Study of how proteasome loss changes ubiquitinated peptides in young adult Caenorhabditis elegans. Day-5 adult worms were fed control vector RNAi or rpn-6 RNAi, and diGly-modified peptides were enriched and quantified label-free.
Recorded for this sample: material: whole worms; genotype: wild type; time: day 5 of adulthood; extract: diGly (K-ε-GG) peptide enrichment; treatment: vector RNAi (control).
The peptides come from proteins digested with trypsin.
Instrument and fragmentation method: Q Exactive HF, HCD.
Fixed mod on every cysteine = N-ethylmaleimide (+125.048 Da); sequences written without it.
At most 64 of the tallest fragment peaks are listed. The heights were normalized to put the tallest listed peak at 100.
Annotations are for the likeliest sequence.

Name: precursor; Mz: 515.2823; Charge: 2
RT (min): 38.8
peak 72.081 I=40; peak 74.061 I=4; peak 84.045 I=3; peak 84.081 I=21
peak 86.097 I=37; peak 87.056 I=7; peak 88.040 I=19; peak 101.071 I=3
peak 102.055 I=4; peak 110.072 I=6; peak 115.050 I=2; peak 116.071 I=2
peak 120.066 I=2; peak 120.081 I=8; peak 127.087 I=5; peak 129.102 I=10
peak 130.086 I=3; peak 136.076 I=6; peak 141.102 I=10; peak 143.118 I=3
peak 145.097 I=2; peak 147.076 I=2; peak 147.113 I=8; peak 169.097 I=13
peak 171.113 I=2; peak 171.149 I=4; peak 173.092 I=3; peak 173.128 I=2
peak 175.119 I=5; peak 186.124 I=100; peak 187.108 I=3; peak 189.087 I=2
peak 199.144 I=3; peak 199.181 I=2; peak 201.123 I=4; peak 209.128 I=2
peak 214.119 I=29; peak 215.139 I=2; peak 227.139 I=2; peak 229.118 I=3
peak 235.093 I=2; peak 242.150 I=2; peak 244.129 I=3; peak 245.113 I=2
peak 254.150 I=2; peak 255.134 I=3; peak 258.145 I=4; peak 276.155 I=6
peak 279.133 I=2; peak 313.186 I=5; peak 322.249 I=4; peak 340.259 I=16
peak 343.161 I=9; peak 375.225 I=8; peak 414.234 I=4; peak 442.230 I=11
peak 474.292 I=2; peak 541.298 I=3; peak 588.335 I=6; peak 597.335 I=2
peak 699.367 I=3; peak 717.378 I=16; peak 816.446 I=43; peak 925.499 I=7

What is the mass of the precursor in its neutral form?
Evaluating 2 × (m/z − 1.00728) gives 1028.550 Da.

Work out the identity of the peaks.
147.113: y1 +K, 276.155: y2 +E, 375.225: y3 +V, 474.292: y4 +V, 588.335: y5 +N, 717.378: y6 +E, 816.446: y7 +V, 214.119: b2 +NV, 313.186: b3 +V, 442.230: b4 +E, 129.102: y1-H2O, 130.086: y1-NH3, 258.145: y2-H2O, 699.367: y6-H2O, 87.056: a1, 186.124: a2, 414.234: a4, 171.149: internal VV-CO, 199.144: internal VV, 201.123: internal VE-CO, 229.118: internal VE, 343.161: internal VEN, 72.081: imm(V), 84.045: imm(E-H2O), 84.081: imm(K-NH3), 102.055: imm(E)

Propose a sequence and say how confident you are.
#1 NVVENVVEK (99%)

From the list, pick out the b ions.
b2, b3 and b4.

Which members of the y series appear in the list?
y1, y2, y3, y4, y5, y6 and y7.

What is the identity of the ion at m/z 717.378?
The peak at m/z 717.378 comes from y6, that is, the last 6 residues (ENVVEK), charge 1+.

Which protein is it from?
Nucleolar protein 16 (CELE_F49E2.5, A0A4V0IKJ7), residues 359 to 367.